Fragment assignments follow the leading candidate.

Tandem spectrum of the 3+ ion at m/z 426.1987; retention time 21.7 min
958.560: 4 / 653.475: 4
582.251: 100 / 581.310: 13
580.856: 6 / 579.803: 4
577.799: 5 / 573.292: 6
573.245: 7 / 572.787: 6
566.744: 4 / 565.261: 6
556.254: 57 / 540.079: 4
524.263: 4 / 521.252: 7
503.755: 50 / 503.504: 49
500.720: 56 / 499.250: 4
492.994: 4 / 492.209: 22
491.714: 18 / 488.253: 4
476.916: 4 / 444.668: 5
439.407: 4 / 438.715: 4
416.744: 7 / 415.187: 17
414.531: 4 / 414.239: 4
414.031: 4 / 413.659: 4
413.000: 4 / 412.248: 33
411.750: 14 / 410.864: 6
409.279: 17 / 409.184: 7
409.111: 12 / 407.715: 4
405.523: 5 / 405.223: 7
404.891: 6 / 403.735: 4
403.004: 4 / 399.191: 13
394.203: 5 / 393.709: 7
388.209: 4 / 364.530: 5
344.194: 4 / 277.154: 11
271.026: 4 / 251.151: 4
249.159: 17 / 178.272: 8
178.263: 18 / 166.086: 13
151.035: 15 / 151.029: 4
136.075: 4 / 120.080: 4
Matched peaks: y1 +F = 166.086 | y8²⁺ = 500.720 | y9²⁺ +Y = 582.251 | b2 +IY = 277.154 | b9²⁺ = 556.254 | y8-H2O²⁺ = 491.714 | y8-NH3²⁺ = 492.209 | y9-H2O²⁺ = 573.245 | a2 = 249.159 | F immonium = 120.080 | Y immonium = 136.075
Sequences that fit:
- IYHFMNGTFF [0.65]
Neutral mass: 1275.574 Da

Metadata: Organism: Homo sapiens. Sample details: extract: HLA ligand immunoaffinity purification; method: Orbitrap Fusion Lumos DDA. No protease digestion was performed before the peptides were measured. Peptide fragmentation: CID.